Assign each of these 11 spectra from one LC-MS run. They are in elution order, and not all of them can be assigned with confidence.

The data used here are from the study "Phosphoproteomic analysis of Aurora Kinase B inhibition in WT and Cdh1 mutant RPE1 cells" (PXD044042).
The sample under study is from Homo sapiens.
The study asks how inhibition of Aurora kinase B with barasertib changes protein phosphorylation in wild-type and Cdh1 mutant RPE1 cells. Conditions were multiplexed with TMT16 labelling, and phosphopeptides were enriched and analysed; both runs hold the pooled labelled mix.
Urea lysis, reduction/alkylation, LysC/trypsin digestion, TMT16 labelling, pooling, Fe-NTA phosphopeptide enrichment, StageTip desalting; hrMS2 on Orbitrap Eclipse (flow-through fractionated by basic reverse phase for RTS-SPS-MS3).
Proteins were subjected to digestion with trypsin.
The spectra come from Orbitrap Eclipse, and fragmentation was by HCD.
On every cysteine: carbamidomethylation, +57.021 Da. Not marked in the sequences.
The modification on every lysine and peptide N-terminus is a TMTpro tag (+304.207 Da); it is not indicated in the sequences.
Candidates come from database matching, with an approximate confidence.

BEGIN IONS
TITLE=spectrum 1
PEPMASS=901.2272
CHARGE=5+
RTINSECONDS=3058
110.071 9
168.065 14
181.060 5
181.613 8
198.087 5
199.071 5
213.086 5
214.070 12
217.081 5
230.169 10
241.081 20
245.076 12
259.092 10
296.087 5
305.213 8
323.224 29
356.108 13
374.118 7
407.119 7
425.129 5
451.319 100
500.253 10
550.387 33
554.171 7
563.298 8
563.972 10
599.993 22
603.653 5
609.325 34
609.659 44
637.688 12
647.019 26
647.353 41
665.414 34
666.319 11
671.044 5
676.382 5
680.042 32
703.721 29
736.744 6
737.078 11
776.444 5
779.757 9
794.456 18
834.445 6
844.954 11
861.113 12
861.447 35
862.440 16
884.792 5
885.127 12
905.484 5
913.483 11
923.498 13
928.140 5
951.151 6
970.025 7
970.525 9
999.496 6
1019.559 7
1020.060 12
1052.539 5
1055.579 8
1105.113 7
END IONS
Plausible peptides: unknown
Precursor neutral mass: 4501.100 Da

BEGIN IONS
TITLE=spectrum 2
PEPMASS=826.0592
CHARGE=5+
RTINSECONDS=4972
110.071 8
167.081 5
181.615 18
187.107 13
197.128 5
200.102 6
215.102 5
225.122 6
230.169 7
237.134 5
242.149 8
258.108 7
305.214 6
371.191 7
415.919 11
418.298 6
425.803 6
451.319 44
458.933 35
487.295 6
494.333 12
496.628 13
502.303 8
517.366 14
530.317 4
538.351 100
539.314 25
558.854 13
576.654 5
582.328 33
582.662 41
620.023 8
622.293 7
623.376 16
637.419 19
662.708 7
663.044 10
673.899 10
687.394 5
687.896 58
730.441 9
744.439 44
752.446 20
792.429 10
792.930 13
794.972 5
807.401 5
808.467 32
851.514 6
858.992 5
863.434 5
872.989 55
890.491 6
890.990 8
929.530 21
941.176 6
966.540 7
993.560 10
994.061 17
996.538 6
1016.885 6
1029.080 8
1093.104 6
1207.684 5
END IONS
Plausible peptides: unassigned
Precursor neutral mass: 4125.260 Da

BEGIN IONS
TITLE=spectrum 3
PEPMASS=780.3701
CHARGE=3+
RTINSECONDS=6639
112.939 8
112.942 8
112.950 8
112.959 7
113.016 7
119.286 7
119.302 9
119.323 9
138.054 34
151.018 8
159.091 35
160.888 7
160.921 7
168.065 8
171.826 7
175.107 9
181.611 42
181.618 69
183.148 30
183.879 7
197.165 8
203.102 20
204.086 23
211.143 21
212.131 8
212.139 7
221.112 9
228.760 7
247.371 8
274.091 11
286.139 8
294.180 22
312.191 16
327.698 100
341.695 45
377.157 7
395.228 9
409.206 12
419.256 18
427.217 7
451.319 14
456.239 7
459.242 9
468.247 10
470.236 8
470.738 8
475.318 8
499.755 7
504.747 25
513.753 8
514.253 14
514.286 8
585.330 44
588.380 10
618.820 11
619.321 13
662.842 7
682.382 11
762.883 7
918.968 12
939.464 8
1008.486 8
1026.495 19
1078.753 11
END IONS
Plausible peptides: unidentified
Precursor neutral mass: 2338.088 Da

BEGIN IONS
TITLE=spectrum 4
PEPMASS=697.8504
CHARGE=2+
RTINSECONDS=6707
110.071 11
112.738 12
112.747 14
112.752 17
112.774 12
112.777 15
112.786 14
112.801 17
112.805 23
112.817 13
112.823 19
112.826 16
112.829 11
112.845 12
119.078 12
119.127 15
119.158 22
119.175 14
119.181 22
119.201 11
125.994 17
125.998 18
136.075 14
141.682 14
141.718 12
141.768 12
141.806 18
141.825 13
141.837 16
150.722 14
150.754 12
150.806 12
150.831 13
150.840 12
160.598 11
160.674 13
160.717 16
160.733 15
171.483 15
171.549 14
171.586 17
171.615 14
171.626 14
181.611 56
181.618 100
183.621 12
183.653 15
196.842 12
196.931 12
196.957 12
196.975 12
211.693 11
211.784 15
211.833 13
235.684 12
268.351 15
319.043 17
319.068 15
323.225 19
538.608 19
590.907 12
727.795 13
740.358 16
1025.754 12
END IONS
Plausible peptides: unidentified
Precursor neutral mass: 1393.686 Da

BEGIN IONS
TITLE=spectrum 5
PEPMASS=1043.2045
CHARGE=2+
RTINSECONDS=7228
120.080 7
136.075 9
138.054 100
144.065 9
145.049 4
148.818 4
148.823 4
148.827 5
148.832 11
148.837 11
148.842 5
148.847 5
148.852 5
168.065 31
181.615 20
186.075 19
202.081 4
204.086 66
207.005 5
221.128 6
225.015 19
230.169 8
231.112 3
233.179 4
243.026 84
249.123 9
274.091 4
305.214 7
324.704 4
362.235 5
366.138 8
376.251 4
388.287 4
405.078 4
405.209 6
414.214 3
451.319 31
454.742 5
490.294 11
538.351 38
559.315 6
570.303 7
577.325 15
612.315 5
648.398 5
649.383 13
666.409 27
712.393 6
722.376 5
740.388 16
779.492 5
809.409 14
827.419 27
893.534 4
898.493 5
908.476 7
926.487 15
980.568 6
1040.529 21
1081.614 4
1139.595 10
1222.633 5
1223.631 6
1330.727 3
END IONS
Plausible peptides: unknown
Precursor neutral mass: 2084.394 Da

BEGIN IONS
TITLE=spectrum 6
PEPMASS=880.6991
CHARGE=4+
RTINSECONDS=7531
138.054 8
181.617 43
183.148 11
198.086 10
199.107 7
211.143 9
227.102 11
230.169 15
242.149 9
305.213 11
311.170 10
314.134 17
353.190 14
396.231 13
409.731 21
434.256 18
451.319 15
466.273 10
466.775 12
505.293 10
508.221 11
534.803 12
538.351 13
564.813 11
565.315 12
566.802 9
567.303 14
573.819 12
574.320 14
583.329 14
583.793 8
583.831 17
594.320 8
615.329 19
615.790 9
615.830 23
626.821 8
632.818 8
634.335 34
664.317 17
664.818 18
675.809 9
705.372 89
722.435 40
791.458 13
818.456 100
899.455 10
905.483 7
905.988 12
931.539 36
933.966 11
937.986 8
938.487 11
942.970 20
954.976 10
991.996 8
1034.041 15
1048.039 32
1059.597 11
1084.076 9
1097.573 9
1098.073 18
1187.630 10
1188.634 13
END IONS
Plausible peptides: unidentified
Precursor neutral mass: 3518.767 Da

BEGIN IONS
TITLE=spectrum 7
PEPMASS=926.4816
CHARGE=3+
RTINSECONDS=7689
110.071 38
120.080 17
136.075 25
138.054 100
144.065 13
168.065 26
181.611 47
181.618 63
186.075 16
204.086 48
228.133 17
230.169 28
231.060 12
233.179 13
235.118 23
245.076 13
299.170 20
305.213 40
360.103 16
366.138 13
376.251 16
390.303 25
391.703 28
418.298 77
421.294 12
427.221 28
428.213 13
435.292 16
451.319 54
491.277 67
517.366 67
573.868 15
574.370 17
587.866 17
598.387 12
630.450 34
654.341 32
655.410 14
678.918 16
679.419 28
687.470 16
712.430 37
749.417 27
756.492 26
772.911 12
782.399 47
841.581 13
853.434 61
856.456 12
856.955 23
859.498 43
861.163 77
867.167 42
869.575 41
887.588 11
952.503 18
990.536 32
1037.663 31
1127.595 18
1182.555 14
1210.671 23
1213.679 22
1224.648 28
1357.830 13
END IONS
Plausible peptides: no reliable match
Precursor neutral mass: 2776.423 Da

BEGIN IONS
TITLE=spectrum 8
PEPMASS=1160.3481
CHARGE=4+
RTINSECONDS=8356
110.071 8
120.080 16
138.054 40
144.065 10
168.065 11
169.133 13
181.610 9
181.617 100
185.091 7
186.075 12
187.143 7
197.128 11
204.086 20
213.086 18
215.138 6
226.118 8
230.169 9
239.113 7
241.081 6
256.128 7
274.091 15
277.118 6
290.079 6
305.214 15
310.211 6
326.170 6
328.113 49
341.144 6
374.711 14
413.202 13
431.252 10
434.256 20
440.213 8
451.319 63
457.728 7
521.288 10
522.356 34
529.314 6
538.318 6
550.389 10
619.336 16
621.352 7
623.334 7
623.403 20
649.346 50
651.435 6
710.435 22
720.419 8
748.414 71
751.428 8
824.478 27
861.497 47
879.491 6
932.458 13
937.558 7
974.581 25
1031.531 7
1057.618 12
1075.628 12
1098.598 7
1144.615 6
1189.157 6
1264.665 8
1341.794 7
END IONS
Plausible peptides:
1. ESQVLLTLTNPVENLTHVTLFECEEGDPDDINSTAK as its M+1 isotope	90%
Modified residues: only the fixed ones
Precursor neutral mass: 4637.363 Da (M+1 peak)
Fragment ions:
110.07,Imm-H
120.08,Imm-F
169.13,internal PV-CO
185.09,internal DP-CO
187.14,internal LT-CO
197.13,internal PV
213.09,internal DP
215.14,internal LT
239.11,internal TH
277.12,internal FE
290.08,internal EC
305.21,whole tag
326.17,internal PVE
328.11,internal DPD
434.26,b1
440.21,internal NPVE
451.32,y1
521.29,b2
522.36,y2
621.35,a3
623.40,y3
649.35,b3
710.44,y4
720.42,a4
748.41,b4
824.48,y5
861.50,b5
937.56,y6
974.58,b6
1057.62,b7-H2O
1075.63,b7
1189.16,b19-NH3++
1264.67,y9

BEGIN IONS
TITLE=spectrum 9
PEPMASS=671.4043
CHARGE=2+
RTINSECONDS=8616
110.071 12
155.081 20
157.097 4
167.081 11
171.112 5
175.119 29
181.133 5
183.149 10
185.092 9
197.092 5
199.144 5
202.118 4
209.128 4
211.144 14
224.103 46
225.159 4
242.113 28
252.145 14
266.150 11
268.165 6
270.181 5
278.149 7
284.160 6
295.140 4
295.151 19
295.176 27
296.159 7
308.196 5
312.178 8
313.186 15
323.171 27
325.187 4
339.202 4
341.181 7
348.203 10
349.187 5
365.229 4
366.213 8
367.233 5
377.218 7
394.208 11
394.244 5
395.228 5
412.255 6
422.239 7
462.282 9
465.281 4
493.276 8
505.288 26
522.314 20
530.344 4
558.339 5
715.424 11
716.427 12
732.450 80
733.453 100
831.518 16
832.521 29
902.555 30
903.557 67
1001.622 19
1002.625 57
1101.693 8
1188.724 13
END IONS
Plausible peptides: unknown
Precursor neutral mass: 1340.794 Da

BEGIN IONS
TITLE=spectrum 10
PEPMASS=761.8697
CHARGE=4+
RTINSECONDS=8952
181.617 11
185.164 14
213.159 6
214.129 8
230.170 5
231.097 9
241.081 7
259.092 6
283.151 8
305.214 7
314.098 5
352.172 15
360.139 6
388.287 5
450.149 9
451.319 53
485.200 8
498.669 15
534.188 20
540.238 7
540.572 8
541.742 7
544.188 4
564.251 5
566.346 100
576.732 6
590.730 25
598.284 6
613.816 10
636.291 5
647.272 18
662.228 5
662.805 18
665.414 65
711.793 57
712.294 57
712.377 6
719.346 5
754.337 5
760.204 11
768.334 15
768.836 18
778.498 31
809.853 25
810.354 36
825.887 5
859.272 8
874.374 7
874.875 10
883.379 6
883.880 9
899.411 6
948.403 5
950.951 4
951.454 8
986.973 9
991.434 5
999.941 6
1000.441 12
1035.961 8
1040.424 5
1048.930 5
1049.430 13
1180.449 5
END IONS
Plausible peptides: not identified
Precursor neutral mass: 3043.450 Da

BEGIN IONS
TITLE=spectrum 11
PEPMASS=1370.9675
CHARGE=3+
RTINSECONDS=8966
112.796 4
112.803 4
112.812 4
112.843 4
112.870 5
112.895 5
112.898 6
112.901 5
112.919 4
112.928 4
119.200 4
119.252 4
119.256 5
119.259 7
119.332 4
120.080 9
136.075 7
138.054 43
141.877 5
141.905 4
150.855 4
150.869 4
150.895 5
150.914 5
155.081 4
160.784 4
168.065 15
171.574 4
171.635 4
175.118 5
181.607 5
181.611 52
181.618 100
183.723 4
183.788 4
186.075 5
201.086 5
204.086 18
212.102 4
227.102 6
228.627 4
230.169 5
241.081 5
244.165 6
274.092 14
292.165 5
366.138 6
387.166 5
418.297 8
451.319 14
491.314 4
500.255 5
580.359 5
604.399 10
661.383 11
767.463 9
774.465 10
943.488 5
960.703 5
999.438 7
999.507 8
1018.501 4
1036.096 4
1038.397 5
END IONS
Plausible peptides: no reliable match
Precursor neutral mass: 4109.881 Da